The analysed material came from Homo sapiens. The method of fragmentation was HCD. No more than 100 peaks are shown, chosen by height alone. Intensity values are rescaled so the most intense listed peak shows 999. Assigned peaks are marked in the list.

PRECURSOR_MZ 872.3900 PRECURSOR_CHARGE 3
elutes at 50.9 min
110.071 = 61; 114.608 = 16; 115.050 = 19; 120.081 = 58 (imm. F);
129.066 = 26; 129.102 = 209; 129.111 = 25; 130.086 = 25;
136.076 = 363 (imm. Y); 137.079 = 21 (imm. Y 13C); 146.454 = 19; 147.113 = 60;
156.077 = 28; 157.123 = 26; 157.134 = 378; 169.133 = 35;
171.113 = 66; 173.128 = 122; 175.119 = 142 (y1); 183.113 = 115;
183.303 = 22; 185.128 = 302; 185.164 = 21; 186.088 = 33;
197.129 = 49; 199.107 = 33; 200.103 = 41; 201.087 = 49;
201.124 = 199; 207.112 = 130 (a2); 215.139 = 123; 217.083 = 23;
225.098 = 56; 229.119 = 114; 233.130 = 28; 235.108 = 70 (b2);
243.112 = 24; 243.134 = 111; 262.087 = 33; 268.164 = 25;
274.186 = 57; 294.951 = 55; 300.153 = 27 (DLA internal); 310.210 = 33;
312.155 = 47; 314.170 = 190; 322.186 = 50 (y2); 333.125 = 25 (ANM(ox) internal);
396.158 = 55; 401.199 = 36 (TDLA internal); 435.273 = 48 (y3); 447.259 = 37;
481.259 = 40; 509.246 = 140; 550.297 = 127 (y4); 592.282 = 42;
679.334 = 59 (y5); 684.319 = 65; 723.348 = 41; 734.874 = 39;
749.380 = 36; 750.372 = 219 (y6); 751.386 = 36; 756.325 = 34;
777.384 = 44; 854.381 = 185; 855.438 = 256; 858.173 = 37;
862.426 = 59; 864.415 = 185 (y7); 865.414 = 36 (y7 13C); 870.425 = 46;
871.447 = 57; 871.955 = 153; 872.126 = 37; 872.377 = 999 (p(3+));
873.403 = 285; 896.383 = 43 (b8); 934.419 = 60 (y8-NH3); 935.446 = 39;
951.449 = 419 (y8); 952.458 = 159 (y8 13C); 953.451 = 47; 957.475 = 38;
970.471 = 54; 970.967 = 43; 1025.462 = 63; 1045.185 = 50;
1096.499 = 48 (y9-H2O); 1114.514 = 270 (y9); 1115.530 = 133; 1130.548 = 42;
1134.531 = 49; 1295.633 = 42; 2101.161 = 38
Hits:
1) AYTDLANM(ox)YAEGGQYSNAEDIFR (0.90)
Modified residues: oxidation on M8; Matched intensity: 41%; Bond coverage: 11 of 22; Protein match: Interferon-induced protein with tetratricopeptide repeats 5 (IFIT5, Q13325); Location: 340-362; Measured neutral mass: 2614.148 Da; Residues whose order the peaks leave open: A1-Y2, T3-M8, Y9-Q14